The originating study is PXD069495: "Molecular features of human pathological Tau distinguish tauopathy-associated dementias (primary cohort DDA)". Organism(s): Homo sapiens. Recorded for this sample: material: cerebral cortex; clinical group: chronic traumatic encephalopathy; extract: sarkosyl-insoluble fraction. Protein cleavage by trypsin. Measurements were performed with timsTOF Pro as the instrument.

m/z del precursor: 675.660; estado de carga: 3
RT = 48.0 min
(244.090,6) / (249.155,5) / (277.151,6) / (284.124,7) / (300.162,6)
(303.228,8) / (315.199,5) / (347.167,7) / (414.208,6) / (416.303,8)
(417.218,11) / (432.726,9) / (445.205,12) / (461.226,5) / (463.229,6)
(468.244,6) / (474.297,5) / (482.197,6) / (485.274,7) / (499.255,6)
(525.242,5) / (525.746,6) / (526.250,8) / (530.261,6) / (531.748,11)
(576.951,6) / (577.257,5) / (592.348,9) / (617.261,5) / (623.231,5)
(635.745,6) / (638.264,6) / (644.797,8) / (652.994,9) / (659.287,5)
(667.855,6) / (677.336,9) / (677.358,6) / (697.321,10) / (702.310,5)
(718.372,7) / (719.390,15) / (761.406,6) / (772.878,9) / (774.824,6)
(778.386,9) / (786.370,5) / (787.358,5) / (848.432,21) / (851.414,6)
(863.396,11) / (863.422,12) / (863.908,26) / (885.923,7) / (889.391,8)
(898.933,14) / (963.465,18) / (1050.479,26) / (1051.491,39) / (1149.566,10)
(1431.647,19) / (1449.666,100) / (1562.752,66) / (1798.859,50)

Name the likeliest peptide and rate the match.
EVAYLGNEVSDEEC(+71.04)LKR
Match confidence: near certain, 99%

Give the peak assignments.
416.303 (y3), 445.205 (b4-H2O), 525.746 (y8++), 719.390 (y5), 772.878 (y13-H2O++), 848.432 (y6), 863.422 (y14++), 898.933 (y15++), 963.465 (y7), 1050.479 (y8), 1149.566 (y9), 1431.647 (y12-H2O), 1449.666 (y12), 1562.752 (y13)

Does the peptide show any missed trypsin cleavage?
Missed sites: 1, after K16.

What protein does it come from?
N-acylneuraminate cytidylyltransferase (CMAS, Q8NFW8), residues 367 to 383.